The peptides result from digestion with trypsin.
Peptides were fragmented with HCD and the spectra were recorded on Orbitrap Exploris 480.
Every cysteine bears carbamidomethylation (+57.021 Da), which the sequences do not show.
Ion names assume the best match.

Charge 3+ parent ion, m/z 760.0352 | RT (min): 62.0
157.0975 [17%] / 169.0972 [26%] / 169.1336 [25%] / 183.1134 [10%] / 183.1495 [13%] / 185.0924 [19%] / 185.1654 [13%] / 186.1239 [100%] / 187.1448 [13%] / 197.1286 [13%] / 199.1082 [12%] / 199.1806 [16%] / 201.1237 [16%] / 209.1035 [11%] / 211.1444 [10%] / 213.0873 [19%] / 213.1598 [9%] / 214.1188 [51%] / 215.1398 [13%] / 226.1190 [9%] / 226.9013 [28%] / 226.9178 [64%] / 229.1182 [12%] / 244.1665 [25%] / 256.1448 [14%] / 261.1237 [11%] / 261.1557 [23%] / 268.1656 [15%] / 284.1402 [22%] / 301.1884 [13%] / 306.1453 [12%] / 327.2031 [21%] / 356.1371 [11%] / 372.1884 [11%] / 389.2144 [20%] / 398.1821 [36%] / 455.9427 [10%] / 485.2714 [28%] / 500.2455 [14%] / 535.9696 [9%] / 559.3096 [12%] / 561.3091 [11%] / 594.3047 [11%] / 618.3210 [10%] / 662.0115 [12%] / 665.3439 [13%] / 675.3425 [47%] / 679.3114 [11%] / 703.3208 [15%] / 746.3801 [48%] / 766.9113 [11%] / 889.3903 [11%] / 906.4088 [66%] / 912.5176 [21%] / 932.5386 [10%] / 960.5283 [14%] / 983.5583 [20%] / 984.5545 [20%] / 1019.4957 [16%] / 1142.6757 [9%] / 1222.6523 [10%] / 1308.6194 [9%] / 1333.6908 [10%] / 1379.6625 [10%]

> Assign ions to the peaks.
261.1557: y3+ | 389.2144: y4+ | 618.3210: y6+ | 675.3425: y7+ | 746.3801: y8+ | 906.4088: y9+ | 1019.4957: y10+ | 1308.6194: y13+ | 1379.6625: y14+ | 306.1453: b3+ | 703.3208: b6+ | 186.1239: y2-H2O+ | 372.1884: y4-NH3+ | 500.2455: y5-NH3+ | 889.3903: y9-NH3+ | 268.1656: int(PVA) | 398.1821: int(PWN) | 594.3047: int(PWNPV) | 665.3439: int(PWNPVA)

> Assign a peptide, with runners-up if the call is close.
1) AAYPWNPVASTTLCAGTQQGGK, 0.99

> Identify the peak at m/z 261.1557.
m/z 261.1557 = y3+; the last 3 residues (GGK), charge 1+.

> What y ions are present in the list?
y3, y4, y6, y7, y8, y9, y10, y13 and y14.

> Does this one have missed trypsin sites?
It has none.

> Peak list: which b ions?
b3 and b6.